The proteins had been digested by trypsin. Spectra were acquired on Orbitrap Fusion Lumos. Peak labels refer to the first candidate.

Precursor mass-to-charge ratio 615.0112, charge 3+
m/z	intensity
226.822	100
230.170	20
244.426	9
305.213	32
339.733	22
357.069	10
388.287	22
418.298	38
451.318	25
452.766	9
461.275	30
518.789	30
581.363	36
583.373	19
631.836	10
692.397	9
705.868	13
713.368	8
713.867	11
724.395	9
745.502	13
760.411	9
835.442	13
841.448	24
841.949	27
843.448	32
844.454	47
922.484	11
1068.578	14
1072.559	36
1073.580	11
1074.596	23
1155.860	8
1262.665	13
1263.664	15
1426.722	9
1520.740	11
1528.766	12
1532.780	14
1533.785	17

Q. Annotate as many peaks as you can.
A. {"whole tag": 305.21, "y3++": 339.73, "b1": 418.30, "y1": 451.32, "y5-NH3++": 452.77, "y5++": 461.28, "y6++": 518.79, "b2": 581.36, "y8++": 631.84, "y9++": 713.37, "y9++ isotope": 713.87, "b5": 922.48, "y8": 1262.67, "y8 isotope": 1263.66}

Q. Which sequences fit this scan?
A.
  [TMTpro]-LYPEN[Deamidated]NEARK[TMTpro]	99%

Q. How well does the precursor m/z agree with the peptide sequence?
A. That is an error of -0.8 ppm, since the calculated m/z is 615.0117.